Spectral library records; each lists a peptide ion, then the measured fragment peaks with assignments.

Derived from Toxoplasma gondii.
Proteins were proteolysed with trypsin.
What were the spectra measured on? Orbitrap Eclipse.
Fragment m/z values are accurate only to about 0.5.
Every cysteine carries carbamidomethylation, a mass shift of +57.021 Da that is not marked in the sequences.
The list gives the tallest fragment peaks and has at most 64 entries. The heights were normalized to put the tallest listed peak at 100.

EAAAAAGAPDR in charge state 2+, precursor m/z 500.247
{102.06, 3.6} [a1];
{115.08, 8.2};
{129.02, 2.5};
{143.10, 14.7};
{155.05, 7.7};
{169.14, 4.9};
{173.09, 24.5} [a2];
{175.10, 20.4} [y1];
{175.97, 3.4};
{183.11, 10.6} [b2-H2O];
{200.23, 2.6};
{201.12, 28.5} [b2];
{202.01, 3.2};
{214.08, 9.3};
{226.14, 12.4};
{227.14, 2.8};
{254.09, 27.9} [b3-H2O];
{255.04, 3.0};
{271.24, 2.8};
{272.12, 33.3} [b3];
{273.12, 4.3};
{280.05, 4.8};
{285.20, 8.6};
{297.15, 16.7};
{298.19, 8.6};
{315.12, 2.8} [a4];
{325.19, 38.2} [b4-H2O];
{326.23, 5.8};
{342.06, 2.8};
{343.20, 16.3} [b4];
{344.24, 3.7};
{351.16, 2.7};
{368.27, 4.3};
{369.17, 12.3} [y3-H2O];
{370.19, 17.8} [y3-NH3];
{371.08, 5.9} [y3-NH3 iso1];
{386.18, 3.9};
{387.19, 22.9} [y3];
{388.24, 5.3} [y3 iso1];
{396.20, 21.2} [b5-H2O];
{414.18, 10.7} [b5];
{440.20, 4.5} [y4-H2O];
{441.52, 2.3};
{458.30, 14.0} [y4];
{459.24, 4.0} [y4 iso1];
{463.89, 2.5};
{465.01, 3.4};
{467.22, 3.9} [b6-H2O];
{472.96, 2.4};
{482.12, 5.3};
{482.94, 3.7};
{485.22, 3.3} [b6];
{491.45, 5.5};
{515.35, 92.0} [y5];
{516.31, 24.2} [y5 iso1];
{524.19, 2.2} [b7-H2O];
{586.34, 100.0} [y6];
{587.34, 33.3} [y6 iso1];
{657.43, 86.8} [y7];
{658.45, 28.1} [y7 iso1];
{728.42, 46.7} [y8];
{729.39, 16.7} [y8 iso1];
{799.54, 34.8} [y9];
{800.47, 15.6} [y9 iso1]
Match probability: 0.99

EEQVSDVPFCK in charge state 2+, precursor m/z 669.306
{101.12, 22.6};
{102.07, 8.3};
{129.11, 16.4} [y1-H2O];
{130.10, 10.7};
{136.15, 8.9};
{141.04, 8.7};
{147.08, 12.0} [y1];
{175.10, 17.5};
{183.20, 9.9};
{187.07, 13.1};
{231.12, 9.2} [a2];
{241.08, 26.1} [b2-H2O];
{242.05, 10.3};
{243.14, 9.5};
{257.17, 9.1};
{258.16, 18.8};
{259.18, 8.3};
{272.25, 11.7};
{288.26, 19.5};
{289.26, 8.6};
{300.10, 9.6};
{307.08, 22.7} [y2];
{357.11, 8.2};
{369.19, 63.9} [b3-H2O];
{370.15, 10.2};
{387.14, 18.1} [b3];
{388.31, 11.5};
{405.25, 18.1};
{412.19, 7.9};
{413.20, 8.1};
{417.29, 12.8};
{423.23, 9.9};
{454.08, 11.7} [y3];
{468.13, 8.7} [b4-H2O];
{531.65, 15.2};
{551.37, 100.0} [y4];
{552.30, 30.4} [y4 iso1];
{553.42, 8.7};
{611.43, 14.0};
{620.45, 9.3};
{630.34, 8.9};
{637.39, 8.9};
{638.38, 9.1};
{650.34, 24.9} [y5];
{651.38, 19.3};
{652.43, 8.6};
{660.75, 18.0};
{675.27, 8.6};
{676.40, 14.7};
{765.56, 12.2} [y6];
{852.44, 41.4} [y7];
{853.54, 30.8};
{854.43, 7.8};
{906.70, 20.8};
{907.52, 8.9};
{910.58, 11.1};
{951.68, 19.5} [y8];
{952.58, 9.5} [y8 iso1];
{968.61, 10.2};
{981.59, 15.0};
{982.64, 18.2};
{1039.63, 15.1};
{1040.59, 10.2};
{1082.63, 8.0}
Match probability: 0.99